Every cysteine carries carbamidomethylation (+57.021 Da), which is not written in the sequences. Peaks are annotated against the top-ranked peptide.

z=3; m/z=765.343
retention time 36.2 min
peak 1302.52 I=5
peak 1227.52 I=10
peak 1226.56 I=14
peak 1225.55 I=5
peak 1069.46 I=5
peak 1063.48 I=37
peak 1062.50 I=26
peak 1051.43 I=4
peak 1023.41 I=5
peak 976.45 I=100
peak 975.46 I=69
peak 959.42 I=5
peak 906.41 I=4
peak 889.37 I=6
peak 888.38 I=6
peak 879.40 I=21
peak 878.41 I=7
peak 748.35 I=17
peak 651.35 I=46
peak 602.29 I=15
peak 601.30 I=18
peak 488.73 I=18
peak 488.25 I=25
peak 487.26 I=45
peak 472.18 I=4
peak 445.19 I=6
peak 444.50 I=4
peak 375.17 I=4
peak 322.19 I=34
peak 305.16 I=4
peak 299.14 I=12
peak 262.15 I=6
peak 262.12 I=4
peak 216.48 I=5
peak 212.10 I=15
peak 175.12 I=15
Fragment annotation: 175.12 (y1); 262.15 (y2); 487.26 (y4); 602.29 (y5); 879.40 (y7); 976.45 (y8); 488.73 (y8++); 1063.48 (y9); 1226.56 (y10); 262.12 (b2); 959.42 (y8-NH3); 888.38 (b8-NH3); 1051.43 (b9-NH3); 212.10 (int(PN)); 299.14 (int(SPN)); 375.17 (int(PNY))
Candidate sequences:
1. FNKNNEGTYYSPNYN[+0.9840]PQSR | 25%
2. FNKNNEGTYYSPNYNPQ[+0.9840]SR | 5%
Same sequence; the site is what is uncertain.

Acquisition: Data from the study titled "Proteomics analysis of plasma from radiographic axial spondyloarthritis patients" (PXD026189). Sample source (organism): Homo sapiens. Conditions of this sample: material: depleted plasma; treatment: adalimumab; clinical group: axial spondyloarthritis, responder. Enzyme used for proteolysis: trypsin. The mass spectrometer used for acquisition was Q Exactive HF.